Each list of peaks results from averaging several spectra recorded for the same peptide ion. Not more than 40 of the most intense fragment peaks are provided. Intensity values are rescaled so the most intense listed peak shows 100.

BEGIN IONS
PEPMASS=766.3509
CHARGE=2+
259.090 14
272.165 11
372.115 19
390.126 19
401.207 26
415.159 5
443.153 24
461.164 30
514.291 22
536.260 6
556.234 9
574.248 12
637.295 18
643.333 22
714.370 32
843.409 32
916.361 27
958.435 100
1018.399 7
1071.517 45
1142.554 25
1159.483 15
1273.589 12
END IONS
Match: EEMAIDEAELEPR
Certainty: confident, 99%
PTMs: none | Elemental formula: C63H102N16O26S | Calculated monoisotopic mass: 1530.6872 Da | Matched intensity: 91% | Bond coverage: 10 of 12
Fragment assignments: 259.090 (b2), 272.165 (y2), 372.115 (b3-H2O), 390.126 (b3), 401.207 (y3), 443.153 (b4-H2O), 461.164 (b4), 514.291 (y4), 536.260 (y9++), 556.234 (b5-H2O), 574.248 (b5), 637.295 (y11++), 643.333 (y5), 714.370 (y6), 843.409 (y7), 958.435 (y8), 1018.399 (b9), 1071.517 (y9), 1142.554 (y10), 1273.589 (y11)

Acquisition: Derived from Zea mays. Spectra were acquired by CID fragmentation.